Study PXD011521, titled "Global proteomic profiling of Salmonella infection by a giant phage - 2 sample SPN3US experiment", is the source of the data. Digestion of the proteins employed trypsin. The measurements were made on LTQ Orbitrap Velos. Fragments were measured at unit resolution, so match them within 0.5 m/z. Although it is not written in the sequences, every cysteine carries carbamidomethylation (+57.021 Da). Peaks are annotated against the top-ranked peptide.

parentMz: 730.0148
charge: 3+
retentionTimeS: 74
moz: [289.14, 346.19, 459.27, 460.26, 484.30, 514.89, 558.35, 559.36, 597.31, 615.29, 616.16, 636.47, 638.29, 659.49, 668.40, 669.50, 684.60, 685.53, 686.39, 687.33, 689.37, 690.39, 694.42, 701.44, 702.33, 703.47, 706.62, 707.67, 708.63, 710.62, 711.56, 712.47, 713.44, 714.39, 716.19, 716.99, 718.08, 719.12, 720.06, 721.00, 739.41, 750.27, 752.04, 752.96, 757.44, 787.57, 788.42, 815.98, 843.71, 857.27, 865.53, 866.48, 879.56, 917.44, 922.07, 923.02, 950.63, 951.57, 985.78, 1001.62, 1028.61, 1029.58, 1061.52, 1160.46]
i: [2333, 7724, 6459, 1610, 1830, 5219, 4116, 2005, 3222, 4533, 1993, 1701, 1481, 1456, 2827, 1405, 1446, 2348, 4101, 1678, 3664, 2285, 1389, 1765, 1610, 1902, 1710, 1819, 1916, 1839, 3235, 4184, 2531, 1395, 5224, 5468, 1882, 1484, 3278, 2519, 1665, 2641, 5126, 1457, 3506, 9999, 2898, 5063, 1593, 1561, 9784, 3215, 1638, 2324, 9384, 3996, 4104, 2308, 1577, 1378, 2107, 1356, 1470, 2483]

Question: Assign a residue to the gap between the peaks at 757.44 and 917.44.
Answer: Here the gap is 160.00, a match for cysteine (C) with carbamidomethylation with its residue mass of 160.03.

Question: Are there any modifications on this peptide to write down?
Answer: No reportable modification.

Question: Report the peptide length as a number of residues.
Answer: It contains 22 residues.

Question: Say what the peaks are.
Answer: 289.14 [y3], 346.19 [y4], 459.27 [y5], 558.35 [y6], 689.37 [y7], 1028.61 [y10], 514.89 [y10^2+], 636.47 [y13^2+], 716.19 [y14^2+], 752.04 [y15^2+], 787.57 [y16^2+], 879.56 [y18^2+], 1001.62 [y20^2+], 615.29 [b6], 686.39 [b7], 757.44 [b8], 917.44 [b9], 1160.46 [b12], 750.27 [b15^2+], 815.98 [b16^2+], 865.53 [b17^2+], 922.07 [b18^2+], 950.63 [b19^2+], 484.30 [b5-H2O], 597.31 [b6-H2O], 668.40 [b7-H2O], 739.41 [b8-H2O], 460.26 [y5 isotope], 559.36 [y6 isotope], 616.16 [b6 isotope], 669.50 [b7-H2O isotope], 687.33 [b7 isotope], 1029.58 [y10 isotope]

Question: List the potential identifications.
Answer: SVDEAIAACGDAPEIMVIGGGR (99%)

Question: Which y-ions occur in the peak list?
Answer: y3, y4, y5, y6, y7, y10, y13, y14, y15, y16, y18 and y20.

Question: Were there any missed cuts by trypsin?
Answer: None present.

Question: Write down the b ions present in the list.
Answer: b6, b7, b8, b9, b12, b15, b16, b17, b18 and b19.

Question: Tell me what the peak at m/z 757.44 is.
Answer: The m/z 757.44 peak is b8, meaning the first 8 residues (SVDEAIAA), charge 1+.